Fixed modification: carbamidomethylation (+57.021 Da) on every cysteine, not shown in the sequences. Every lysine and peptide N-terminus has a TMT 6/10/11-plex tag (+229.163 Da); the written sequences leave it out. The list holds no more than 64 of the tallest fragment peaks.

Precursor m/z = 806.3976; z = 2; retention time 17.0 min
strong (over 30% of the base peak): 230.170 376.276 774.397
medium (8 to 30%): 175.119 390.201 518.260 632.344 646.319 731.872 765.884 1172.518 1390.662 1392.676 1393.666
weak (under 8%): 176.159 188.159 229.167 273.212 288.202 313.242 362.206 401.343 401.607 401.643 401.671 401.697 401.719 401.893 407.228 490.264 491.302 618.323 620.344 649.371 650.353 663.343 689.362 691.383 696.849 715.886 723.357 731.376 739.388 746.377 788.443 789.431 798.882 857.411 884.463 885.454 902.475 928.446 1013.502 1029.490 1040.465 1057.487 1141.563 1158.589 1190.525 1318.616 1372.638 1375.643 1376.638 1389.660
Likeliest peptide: CQQQM(ox)AEDK [0.99]
Modifications: oxidation on M5
Molecular formula: C59[13C]8H112N16[15N]2O23S2
Calculated mass: 1610.7798 Da
Precursor error: +0.5 ppm
Matched intensity: 60%
Observed mass: 1610.781 Da
Peak labels:
p-CH4SO^2: 774.40
cleaved tag: 230.17
y1: 376.28
b8-CH4SO: 1172.52
b3: 646.32
b1: 390.20
b2: 518.26
y4: 691.38
a1: 362.21
y2: 491.30
b5-CH4SO: 857.41
y3: 620.34
b6-CH4SO: 928.45
a3: 618.32
b7-CH4SO: 1057.49
y6-CH4SO: 902.48
y8-CH4SO: 1158.59
a2: 490.26

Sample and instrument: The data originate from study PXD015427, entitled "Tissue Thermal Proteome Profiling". Sample source (organism): Rattus norvegicus. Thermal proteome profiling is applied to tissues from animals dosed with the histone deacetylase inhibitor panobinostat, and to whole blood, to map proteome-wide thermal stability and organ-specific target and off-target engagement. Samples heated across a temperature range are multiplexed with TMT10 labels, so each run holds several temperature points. The digestion used trypsin. Fragment spectra were generated by HCD and measured on Q Exactive.